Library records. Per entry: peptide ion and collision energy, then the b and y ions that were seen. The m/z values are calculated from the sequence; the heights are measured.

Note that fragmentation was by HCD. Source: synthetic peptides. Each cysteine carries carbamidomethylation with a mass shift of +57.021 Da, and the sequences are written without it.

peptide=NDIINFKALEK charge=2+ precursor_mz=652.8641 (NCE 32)
  147.113|24 y1
  230.077|100 b2
  276.155|11 y2
  343.161|82 b3
  389.239|10 y3
  423.229|1 b7 2+
  425.245|4 y7 2+
  456.245|8 b4
  460.277|22 y4
  481.787|7 y8 2+
  538.329|12 y9 2+
  570.288|2 b5
  588.372|14 y5
  595.843|5 y10 2+
  717.357|4 b6
  735.440|15 y6
  849.483|49 y7
  916.489|6 b8
  962.567|50 y8
  1029.573|3 b9
  1075.651|8 y9
  1158.615|2 b10
  1190.678|1 y10

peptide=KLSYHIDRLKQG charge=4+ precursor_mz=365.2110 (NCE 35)
  204.098|21 y2
  242.186|11 b2
  301.193|6 y5 2+
  315.174|3 b5 2+
  322.854|18 y8 3+
  329.218|4 b3
  332.193|8 y3
  338.522|2 b8 3+
  358.706|9 y6 2+
  376.217|6 b9 3+
  377.209|8 y9 3+
  406.219|10 y10 3+
  415.248|24 y7 2+
  418.915|3 b10 3+
  443.914|6 y11 3+
  445.277|2 y4
  483.778|100 y8 2+
  492.282|4 b4
  507.280|28 b8 2+
  563.822|13 b9 2+
  565.309|15 y9 2+
  601.378|8 y5
  608.825|28 y10 2+
  629.341|1 b5
  716.405|38 y6
  829.489|48 y7
  857.452|2 b7
  966.548|7 y8
  1013.553|9 b8

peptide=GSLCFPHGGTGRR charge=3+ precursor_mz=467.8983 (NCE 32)
  145.061|5 b2
  175.119|29 y1
  258.145|5 b3
  302.170|5 y6 2+
  370.699|19 y7 2+
  419.226|63 y8 2+
  492.760|45 y9 2+
  572.775|100 y10 2+
  603.332|10 y6
  629.317|28 y11 2+
  740.391|3 y7

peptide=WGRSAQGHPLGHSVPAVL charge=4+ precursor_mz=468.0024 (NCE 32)
  132.102|100 y1
  231.170|7 y2
  428.883|36 b12 3+
  440.712|23 b8 2+
  457.894|51 b13 3+
  490.916|15 b14 3+
  523.267|5 b15 3+
  545.781|7 b10 2+
  546.946|4 b16 3+
  574.291|19 b11 2+
  642.821|37 b12 2+
  686.337|59 b6
  735.871|50 b14 2+
  743.358|10 b7
  784.397|3 b15 2+
  819.916|12 b16 2+
  880.417|37 b8
  1090.554|9 b10
  1147.576|9 b11

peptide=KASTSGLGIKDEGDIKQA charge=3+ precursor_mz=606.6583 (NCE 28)
  200.139|10 b2
  218.114|55 y2
  287.171|3 b3
  323.182|1 b7 2+
  346.208|20 y3
  351.693|1 b8 2+
  388.219|2 b4
  459.293|24 y4
  472.282|1 b10 2+
  475.251|2 b5
  502.256|11 y9 2+
  529.796|17 b11 2+
  532.273|4 b6
  587.309|5 y11 2+
  594.317|13 b12 2+
  622.828|4 b13 2+
  631.341|9 y6
  643.851|1 y12 2+
  645.357|11 b7
  680.341|79 b14 2+
  702.378|13 b8
  715.878|5 y14 2+
  736.883|45 b15 2+
  760.384|6 y7
  766.402|6 y15 2+
  800.931|100 b16 2+
  809.918|32 y16 2+
  815.462|27 b9
  845.436|32 y17 2+
  875.411|14 y8
  943.557|2 b10
  1003.505|5 y9
  1058.584|1 b11
  1173.611|1 y11
  1359.675|1 b14